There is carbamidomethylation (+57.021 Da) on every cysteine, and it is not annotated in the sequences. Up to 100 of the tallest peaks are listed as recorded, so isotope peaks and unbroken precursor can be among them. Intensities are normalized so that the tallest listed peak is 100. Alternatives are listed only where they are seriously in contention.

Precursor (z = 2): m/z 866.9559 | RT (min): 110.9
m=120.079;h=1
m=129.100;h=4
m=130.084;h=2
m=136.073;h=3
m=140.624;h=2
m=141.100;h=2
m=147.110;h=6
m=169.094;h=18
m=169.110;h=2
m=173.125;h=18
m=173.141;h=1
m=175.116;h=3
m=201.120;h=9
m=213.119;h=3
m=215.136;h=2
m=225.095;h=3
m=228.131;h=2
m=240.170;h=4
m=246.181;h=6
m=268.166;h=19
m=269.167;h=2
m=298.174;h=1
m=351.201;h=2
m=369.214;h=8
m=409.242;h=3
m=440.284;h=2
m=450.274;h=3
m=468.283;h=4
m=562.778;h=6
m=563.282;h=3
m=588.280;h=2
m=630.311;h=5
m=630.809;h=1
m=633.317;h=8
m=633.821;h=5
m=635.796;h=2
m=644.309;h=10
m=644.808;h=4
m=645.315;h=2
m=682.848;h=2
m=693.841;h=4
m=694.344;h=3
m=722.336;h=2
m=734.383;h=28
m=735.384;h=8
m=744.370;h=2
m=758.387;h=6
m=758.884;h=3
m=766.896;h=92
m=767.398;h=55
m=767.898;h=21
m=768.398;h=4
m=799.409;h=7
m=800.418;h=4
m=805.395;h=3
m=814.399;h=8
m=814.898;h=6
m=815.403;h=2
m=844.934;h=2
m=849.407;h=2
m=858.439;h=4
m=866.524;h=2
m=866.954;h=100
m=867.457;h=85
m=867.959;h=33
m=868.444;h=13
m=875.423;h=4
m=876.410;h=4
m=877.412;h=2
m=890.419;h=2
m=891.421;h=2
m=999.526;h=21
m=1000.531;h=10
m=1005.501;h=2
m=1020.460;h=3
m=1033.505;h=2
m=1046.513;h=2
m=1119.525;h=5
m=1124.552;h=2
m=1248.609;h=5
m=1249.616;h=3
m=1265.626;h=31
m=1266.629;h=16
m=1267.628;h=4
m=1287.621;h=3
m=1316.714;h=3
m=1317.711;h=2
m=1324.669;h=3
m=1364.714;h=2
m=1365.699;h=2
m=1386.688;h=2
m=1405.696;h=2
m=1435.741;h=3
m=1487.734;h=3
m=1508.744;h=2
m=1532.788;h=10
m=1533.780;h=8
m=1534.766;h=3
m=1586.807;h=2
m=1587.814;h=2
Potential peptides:
- TVPAVPYRDPNNYVK [0.99]
Mods: none | Elemental formula: C79H121N21O23 | Explained intensity: 78% | Bond coverage: 10 of 14 | Measured neutral mass: 1731.897 Da
Peak identities: 866.954 -> precursor²⁺; 766.896 -> y13²⁺; 867.457 -> precursor²⁺ M+1; 767.398 -> y13²⁺ M+1; 867.959 -> precursor²⁺ M+2; 1265.626 -> y10; 734.383 -> y6; 999.526 -> b9; 767.898 -> y13²⁺ M+2; 268.166 -> int. VPA; 173.125 -> a2; 1266.629 -> y10 M+1; 1532.788 -> y13; 1000.531 -> b9 M+1; 201.120 -> b2; 369.214 -> b4; 1533.780 -> y13 M+1; 633.317 -> y10²⁺; 735.384 -> y6 M+1; 246.181 -> y2; 147.110 -> y1; 758.387 -> y13-NH3²⁺; 1248.609 -> y10-NH3; 633.821 -> y10²⁺ M+1; 768.398 -> y13²⁺ M+3; 858.439 -> precursor-NH3²⁺; 1267.628 -> y10 M+2; 468.283 -> b5; 136.073 -> immonium Y; 758.884 -> y13-NH3²⁺ M+1; 409.242 -> y3; 1487.734 -> b13; 450.274 -> b5-H2O; 1435.741 -> y12; 1324.669 -> b12; 1249.616 -> y10-NH3 M+1; 1586.807 -> b14; 1587.814 -> b14 M+1; 588.280 -> int. PNNYV; 849.407 -> y7; 1364.714 -> y11; 682.848 -> y11²⁺; 351.201 -> b4-H2O; 440.284 -> a5; 744.370 -> b13²⁺; 1005.501 -> y8; 269.167 -> int. VPA M+1; 298.174 -> b3

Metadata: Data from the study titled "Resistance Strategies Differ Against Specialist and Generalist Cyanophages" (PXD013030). Sample details: organism: Synechococcus; treatment: cyanophage infection. The peptides come from proteins digested with trypsin. Mass spectrometer Q Exactive, fragmentation HCD.